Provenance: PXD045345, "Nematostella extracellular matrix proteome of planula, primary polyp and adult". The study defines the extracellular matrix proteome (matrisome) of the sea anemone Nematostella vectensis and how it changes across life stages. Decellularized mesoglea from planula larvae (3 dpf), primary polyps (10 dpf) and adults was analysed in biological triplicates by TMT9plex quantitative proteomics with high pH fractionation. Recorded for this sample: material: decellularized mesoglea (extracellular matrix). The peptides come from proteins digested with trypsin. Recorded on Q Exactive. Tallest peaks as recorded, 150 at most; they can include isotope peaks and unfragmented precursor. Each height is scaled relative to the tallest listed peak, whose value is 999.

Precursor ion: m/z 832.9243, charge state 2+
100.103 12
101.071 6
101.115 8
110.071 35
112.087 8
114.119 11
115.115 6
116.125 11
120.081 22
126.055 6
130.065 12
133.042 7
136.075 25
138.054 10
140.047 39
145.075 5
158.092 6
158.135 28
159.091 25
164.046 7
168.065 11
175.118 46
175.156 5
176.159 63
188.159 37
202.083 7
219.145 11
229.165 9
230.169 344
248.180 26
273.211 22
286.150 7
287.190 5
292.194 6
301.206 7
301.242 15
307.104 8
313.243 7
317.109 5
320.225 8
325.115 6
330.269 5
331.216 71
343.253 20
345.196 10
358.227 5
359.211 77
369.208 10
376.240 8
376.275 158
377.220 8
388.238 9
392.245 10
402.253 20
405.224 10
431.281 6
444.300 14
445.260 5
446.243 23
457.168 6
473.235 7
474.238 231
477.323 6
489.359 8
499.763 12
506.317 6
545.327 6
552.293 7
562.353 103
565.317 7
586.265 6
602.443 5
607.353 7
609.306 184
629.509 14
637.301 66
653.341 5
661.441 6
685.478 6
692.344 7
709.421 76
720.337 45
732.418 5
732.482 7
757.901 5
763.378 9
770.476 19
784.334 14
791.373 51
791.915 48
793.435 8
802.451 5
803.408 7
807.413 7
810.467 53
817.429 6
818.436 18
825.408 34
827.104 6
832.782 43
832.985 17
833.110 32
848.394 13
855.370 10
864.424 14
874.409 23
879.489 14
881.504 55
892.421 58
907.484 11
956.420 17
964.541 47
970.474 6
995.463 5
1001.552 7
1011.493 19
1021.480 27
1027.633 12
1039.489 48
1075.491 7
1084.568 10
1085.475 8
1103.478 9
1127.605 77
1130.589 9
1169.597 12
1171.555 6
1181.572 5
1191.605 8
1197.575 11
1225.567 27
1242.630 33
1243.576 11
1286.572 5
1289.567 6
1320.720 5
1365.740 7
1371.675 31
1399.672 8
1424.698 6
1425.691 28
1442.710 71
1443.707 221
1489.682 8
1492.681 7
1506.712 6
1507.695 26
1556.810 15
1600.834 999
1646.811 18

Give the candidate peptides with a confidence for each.
(+229.16)-EDYM(+15.99)ATFWK(+229.16) - 0.99

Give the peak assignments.
y1	376.275
y2	562.353
y3	709.421
y4	810.467
y5	881.504
y7	1191.605
b1	359.211
b2	474.238
b3	637.301
b4	784.334
b5	855.370
b6	956.420
b7	1103.478
b8	1289.567
y2-NH3	545.327
y4-NH3	793.435
y6-CH4SO	964.541
y7-CH4SO	1127.605
y8-CH4SO	1242.630
b4-CH4SO	720.337
b5-CH4SO	791.373
b6-CH4SO	892.421
b7-CH4SO	1039.489
b7-H2O	1085.475
b8-CH4SO	1225.567
a1	331.216
a2	446.243
a3	609.306
a7	1075.491
immonium F	120.081
immonium Y	136.075
immonium W	159.091
tag ion	230.169